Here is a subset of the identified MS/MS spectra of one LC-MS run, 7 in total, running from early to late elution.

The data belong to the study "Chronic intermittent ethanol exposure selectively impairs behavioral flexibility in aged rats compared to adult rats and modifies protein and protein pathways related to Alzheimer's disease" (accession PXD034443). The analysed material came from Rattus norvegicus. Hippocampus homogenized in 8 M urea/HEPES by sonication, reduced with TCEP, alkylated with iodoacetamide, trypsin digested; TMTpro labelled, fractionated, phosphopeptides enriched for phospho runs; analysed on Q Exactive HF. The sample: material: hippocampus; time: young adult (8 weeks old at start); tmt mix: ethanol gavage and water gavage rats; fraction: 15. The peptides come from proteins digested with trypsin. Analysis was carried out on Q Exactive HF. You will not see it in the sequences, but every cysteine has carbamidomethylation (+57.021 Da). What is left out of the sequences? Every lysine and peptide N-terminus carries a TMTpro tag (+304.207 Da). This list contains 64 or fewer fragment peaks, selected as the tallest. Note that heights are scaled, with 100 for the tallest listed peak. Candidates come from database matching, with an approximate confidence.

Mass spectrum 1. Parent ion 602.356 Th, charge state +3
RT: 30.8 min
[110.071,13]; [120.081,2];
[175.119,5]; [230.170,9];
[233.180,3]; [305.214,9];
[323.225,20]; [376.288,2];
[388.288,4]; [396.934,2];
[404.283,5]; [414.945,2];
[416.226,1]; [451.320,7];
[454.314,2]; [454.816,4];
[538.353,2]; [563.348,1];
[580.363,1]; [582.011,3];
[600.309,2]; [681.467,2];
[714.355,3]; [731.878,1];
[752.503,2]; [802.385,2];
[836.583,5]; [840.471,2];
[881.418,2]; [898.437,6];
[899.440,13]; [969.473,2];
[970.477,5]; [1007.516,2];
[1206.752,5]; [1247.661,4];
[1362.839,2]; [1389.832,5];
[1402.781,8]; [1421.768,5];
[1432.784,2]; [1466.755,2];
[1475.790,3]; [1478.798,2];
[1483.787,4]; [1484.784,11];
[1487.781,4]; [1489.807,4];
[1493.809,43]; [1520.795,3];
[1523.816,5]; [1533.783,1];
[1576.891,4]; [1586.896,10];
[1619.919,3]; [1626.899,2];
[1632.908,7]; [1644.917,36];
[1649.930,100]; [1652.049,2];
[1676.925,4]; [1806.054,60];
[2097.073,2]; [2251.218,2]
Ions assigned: {"175.119": "y1+", "416.226": "y4+", "600.309": "y6+", "714.355": "y8+", "898.437": "y10+", "969.473": "y11+", "404.283": "b1+", "836.583": "b2+", "454.314": "b3++", "1389.832": "b9+", "881.418": "y10-NH3+", "376.288": "a1+", "305.214": "whole tag"}
Peptide candidates: {"VKAPSGGPSPSGR": "probable, 90%"}
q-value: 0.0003; Species: Rattus norvegicus

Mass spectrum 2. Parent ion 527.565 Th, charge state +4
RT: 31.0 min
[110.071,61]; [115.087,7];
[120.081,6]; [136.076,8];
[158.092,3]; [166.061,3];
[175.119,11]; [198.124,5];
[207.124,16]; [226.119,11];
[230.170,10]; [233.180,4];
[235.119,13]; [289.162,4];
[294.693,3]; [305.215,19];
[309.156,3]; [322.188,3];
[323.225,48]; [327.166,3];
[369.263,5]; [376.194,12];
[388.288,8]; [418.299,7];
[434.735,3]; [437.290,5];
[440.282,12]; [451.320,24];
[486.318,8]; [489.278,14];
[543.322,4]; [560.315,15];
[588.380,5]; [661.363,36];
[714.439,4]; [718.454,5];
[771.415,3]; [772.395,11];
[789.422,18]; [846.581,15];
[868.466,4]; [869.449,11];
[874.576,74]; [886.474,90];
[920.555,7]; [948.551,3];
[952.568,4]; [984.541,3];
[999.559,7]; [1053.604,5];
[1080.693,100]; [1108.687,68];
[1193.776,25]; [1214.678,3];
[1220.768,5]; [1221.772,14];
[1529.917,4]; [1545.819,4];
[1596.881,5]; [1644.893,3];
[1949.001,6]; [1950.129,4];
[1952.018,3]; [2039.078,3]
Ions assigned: {"175.119": "y1+", "289.162": "y3+", "376.194": "y4+", "489.278": "y5+", "560.315": "y6+", "661.363": "y7+", "789.422": "y8+", "886.474": "y9+", "999.559": "y10+", "369.263": "b1++", "874.576": "b2+", "486.318": "b3++", "1108.687": "b4+", "1221.772": "b5+", "440.282": "b6+++", "158.092": "y1-NH3+", "771.415": "y8-H2O+", "772.395": "y8-NH3+", "868.466": "y9-H2O+", "869.449": "y9-NH3+", "434.735": "y9-H2O++", "1529.917": "b8-H2O+", "846.581": "a2+", "1080.693": "a4+", "1193.776": "a5+", "198.124": "int(PQ-CO)", "207.124": "int(HP-CO)", "226.119": "int(PQ)", "235.119": "int(HP)", "309.156": "int(PQT-H2O)", "327.166": "int(PQT)", "110.071": "imm. H", "305.215": "whole tag"}
Peptide candidates: {"KHPHLPQTALSGGR": "secure, 99%"}
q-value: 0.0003; Species: Rattus norvegicus

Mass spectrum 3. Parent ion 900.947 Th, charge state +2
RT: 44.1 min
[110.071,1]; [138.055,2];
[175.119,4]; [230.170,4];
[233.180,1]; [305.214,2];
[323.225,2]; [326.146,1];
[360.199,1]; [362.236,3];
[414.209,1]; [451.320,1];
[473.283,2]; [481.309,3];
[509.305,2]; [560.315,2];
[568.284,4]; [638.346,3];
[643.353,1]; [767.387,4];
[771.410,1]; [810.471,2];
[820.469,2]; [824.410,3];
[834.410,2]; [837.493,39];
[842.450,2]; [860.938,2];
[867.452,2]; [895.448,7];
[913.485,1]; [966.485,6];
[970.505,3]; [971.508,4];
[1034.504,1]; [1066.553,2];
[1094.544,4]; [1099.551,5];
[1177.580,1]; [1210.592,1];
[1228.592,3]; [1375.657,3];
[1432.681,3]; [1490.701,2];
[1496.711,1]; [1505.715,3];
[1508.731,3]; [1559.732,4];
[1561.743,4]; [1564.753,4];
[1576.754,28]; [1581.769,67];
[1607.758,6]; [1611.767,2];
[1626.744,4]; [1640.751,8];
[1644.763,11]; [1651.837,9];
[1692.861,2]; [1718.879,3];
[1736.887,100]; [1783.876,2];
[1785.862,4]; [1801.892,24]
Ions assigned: {"175.119": "y1+", "360.199": "y3+", "473.283": "y4+", "560.315": "y5+", "1034.504": "y10+", "362.236": "b1+", "509.305": "b2+", "638.346": "b3+", "767.387": "b4+", "824.410": "b5+", "895.448": "b6+", "966.485": "b7+", "1094.544": "b8+", "643.353": "y6-CH4SO+", "771.410": "y7-CH4SO+", "842.450": "y8-CH4SO+", "913.485": "y9-CH4SO+", "970.505": "y10-CH4SO+", "1099.551": "y11-CH4SO+", "1228.592": "y12-CH4SO+", "1375.657": "y13-CH4SO+", "1177.580": "b9-CH4SO+", "481.309": "a2+", "867.452": "a6+", "1066.553": "a8+", "305.214": "whole tag"}
Peptide candidates: {"GFEEGAAQM(+15.99)SLGQR": "probable, 90%"}
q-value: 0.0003; Species: Rattus norvegicus

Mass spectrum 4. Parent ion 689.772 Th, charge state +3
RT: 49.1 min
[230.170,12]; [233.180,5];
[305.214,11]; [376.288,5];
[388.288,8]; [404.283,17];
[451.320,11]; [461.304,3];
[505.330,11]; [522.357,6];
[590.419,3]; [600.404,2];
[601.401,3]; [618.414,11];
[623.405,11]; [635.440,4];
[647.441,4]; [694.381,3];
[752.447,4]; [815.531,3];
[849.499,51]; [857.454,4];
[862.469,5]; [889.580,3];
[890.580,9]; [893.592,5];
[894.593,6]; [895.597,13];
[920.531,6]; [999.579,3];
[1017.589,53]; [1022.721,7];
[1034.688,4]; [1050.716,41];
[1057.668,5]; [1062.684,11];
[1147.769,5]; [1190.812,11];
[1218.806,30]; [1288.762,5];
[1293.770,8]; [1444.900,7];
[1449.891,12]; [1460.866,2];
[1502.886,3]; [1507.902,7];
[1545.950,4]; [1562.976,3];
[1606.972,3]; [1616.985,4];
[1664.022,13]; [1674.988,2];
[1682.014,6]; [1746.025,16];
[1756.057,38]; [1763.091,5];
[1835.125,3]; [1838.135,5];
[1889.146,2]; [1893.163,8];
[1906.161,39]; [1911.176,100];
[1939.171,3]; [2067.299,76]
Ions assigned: {"451.320": "y1+", "522.357": "y2+", "623.405": "y3+", "752.447": "y4+", "849.499": "y5+", "920.531": "y6+", "1017.589": "y7+", "1449.891": "y8+", "1562.976": "y9+", "1664.022": "y10+", "404.283": "b1+", "505.330": "b2+", "618.414": "b3+", "1050.716": "b4+", "1147.769": "b5+", "1218.806": "b6+", "1444.900": "b8+", "1545.950": "b9+", "1616.985": "b10+", "999.579": "y7-H2O+", "600.404": "b3-H2O+", "376.288": "a1+", "590.419": "a3+", "1022.721": "a4+", "1190.812": "a6+", "2067.299": "p+", "601.401": "int(KPA)", "647.441": "int(TIK)", "305.214": "whole tag"}
Peptide candidates: {"VTIKPAPETAK": "secure, 99%"}
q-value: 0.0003; Species: Rattus norvegicus

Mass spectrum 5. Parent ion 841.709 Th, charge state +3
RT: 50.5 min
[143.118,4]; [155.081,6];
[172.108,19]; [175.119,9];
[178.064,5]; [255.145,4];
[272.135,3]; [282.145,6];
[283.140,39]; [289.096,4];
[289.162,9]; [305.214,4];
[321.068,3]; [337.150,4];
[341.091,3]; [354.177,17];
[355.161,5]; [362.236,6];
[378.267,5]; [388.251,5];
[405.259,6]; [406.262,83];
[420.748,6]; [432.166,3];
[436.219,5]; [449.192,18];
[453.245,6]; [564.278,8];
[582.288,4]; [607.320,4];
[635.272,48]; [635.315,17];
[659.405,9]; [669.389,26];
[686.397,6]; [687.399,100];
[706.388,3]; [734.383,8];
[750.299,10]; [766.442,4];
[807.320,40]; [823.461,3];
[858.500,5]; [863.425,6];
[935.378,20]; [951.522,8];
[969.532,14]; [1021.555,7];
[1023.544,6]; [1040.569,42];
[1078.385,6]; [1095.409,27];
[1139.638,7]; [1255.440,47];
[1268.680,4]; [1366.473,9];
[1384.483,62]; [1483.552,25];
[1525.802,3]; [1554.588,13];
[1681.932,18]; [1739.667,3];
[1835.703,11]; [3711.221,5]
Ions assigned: {"175.119": "y1+", "289.162": "y2+", "449.192": "y3+", "635.272": "y4+", "750.299": "y5+", "807.320": "y6+", "935.378": "y7+", "1095.409": "y8+", "1255.440": "y9+", "1384.483": "y10+", "1483.552": "y11+", "1554.588": "y12+", "1739.667": "y14+", "406.262": "b1+", "687.399": "b4+", "969.532": "b7+", "1040.569": "b8+", "1139.638": "b9+", "1268.680": "b10+", "272.135": "y2-NH3+", "432.166": "y3-NH3+", "1078.385": "y8-NH3+", "1366.473": "y10-H2O+", "669.389": "b4-H2O+", "766.442": "b5-H2O+", "823.461": "b6-H2O+", "951.522": "b7-H2O+", "1023.544": "b8-NH3+", "378.267": "a1+", "659.405": "a4+", "155.081": "int(PG)", "282.145": "int(PPS)", "283.140": "int(PGQ)", "289.096": "int(CQ)", "321.068": "int(CC)", "354.177": "int(PGQA)", "436.219": "int(PPSPG)", "453.245": "int(PGQAV)", "564.278": "int(PPSPGQ)", "582.288": "int(PGQAVE)", "305.214": "whole tag"}
Peptide candidates: {"TPPSPGQAVECCQGDWCNR": "secure, 99%"}
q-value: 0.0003; Species: Rattus norvegicus

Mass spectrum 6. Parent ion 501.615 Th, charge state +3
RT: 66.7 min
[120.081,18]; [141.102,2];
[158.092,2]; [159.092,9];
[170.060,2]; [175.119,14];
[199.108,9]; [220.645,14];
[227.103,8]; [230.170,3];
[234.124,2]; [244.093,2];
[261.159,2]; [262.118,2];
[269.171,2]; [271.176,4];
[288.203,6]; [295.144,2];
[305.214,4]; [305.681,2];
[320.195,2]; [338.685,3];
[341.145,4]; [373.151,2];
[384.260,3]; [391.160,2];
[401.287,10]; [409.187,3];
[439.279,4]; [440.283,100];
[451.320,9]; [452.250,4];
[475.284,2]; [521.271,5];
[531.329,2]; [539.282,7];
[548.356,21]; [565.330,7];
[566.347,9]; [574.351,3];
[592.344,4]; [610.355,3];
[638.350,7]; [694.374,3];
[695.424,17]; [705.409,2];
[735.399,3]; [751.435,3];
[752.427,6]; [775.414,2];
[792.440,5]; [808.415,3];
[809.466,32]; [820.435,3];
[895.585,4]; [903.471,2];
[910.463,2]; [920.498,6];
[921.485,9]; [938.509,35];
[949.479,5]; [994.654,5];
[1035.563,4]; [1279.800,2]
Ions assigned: {"175.119": "y1+", "288.203": "y2+", "401.287": "y3+", "548.356": "y4+", "695.424": "y5+", "809.466": "y6+", "938.509": "y7+", "1035.563": "y8+", "565.330": "b2+", "694.374": "b3+", "808.415": "b4+", "158.092": "y1-NH3+", "271.176": "y2-NH3+", "384.260": "y3-NH3+", "531.329": "y4-NH3+", "792.440": "y6-NH3+", "920.498": "y7-H2O+", "921.485": "y7-NH3+", "440.283": "a1+", "199.108": "int(PE-CO)", "227.103": "int(PE)", "234.124": "int(NF-CO)", "244.093": "int(EN)", "261.159": "int(FL)", "262.118": "int(NF)", "295.144": "int(FF)", "341.145": "int(PEN)", "373.151": "int(ENF-H2O)", "391.160": "int(ENF)", "409.187": "int(NFF)", "120.081": "imm. F", "305.214": "whole tag"}
Peptide candidates: {"YPENFFLLR": "secure, 99%"}
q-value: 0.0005

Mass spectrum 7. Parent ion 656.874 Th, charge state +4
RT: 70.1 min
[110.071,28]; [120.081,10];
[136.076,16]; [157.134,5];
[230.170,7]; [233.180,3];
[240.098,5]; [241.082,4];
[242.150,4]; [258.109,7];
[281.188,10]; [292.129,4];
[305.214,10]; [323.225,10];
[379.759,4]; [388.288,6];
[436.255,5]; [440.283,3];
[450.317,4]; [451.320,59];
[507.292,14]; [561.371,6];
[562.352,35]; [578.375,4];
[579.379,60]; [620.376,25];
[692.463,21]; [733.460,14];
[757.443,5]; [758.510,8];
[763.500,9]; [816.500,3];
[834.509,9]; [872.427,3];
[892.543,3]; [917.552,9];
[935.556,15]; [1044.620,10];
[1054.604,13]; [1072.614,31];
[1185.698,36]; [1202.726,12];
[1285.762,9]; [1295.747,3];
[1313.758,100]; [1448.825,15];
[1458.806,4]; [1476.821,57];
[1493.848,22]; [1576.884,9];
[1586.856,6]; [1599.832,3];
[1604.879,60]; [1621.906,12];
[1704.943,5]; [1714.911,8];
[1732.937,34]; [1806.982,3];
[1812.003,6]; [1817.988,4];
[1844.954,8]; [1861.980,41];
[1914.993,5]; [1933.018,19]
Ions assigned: {"451.320": "y1+", "579.379": "y2+", "692.463": "y3+", "763.500": "y4+", "892.543": "y5+", "436.255": "b1+", "507.292": "b2+", "620.376": "b3+", "733.460": "b4+", "834.509": "b5+", "935.556": "b6+", "1072.614": "b7+", "1185.698": "b8+", "1313.758": "b9+", "1476.821": "b10+", "1604.879": "b11+", "1732.937": "b12+", "1861.980": "b13+", "1933.018": "b14+", "561.371": "y2-H2O+", "562.352": "y2-NH3+", "816.500": "b5-H2O+", "917.552": "b6-H2O+", "1054.604": "b7-H2O+", "1295.747": "b9-H2O+", "1458.806": "b10-H2O+", "1586.856": "b11-H2O+", "1844.954": "b13-NH3+", "1914.993": "b14-H2O+", "1044.620": "a7+", "1285.762": "a9+", "1448.825": "a10+", "1576.884": "a11+", "1704.943": "a12+", "240.098": "int(QE-H2O)", "242.150": "int(LQ)", "258.109": "int(QE)", "292.129": "int(QY)", "110.071": "imm. H", "136.076": "imm. Y", "305.214": "whole tag"}
Peptide candidates: {"MAIITTHLQYQQEAIQK": "secure, 99%"}
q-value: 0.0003; Species: Rattus norvegicus